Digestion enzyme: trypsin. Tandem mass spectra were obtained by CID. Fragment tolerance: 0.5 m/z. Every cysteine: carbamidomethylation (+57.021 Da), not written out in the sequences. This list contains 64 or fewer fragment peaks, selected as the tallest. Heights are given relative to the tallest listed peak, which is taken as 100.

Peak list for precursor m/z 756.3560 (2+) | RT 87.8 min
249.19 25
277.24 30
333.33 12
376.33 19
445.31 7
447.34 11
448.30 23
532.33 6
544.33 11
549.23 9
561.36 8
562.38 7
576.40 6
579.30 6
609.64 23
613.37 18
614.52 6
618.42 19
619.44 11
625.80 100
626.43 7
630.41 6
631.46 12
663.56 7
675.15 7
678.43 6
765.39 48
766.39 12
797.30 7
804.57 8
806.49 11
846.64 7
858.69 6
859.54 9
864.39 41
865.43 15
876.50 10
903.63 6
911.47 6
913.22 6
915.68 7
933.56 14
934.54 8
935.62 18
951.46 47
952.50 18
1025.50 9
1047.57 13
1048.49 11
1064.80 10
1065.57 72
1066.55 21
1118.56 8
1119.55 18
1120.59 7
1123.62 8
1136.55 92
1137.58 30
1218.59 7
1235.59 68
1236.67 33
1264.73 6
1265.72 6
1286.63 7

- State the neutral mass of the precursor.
  1510.697 Da, calculated as (m/z − 1.00728) × 2.

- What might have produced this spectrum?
  YLVANSVEGMDADK (99%)

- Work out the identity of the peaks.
  - 1136.55: y11
- 1065.57: y10
- 1235.59: y12
- 765.39: y7
- 951.46: y9
- 864.39: y8
- 1236.67: y12 M+1
- 1137.58: y11 M+1
- 277.24: b2
- 249.19: a2
- 448.30: y4
- 1066.55: y10 M+1
- 376.33: b3
- 618.42: y12²⁺ or y6-H2O
- 1119.55: y11-NH3
- 952.50: y9 M+1
- 865.43: y8 M+1
- 933.56: b9
- 1047.57: b10-NH3 or y10-H2O
- 766.39: y7 M+1
- 333.33: y3
- 631.46: b6-NH3
- 544.33: b5-NH3
- 447.34: b4
- 876.50: b8
- 859.54: b8-NH3
- 934.54: b9 M+1
- 561.36: b5
- 1118.56: y11-H2O
- 1120.59: y11-NH3 M+1
- 1218.59: y12-NH3
- 915.68: b9-H2O
- 675.15: y13²⁺
- 579.30: y5
- 630.41: b6-H2O

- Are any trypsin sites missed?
  No missed sites.

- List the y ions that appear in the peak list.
  y3, y4, y5, y7, y8, y9, y10, y11, y12 and y13.

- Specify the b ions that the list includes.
  b2, b3, b4, b5, b8 and b9.

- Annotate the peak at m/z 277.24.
  The ion observed at m/z 277.24 is b2. It represents the first 2 residues (YL), charge 1+.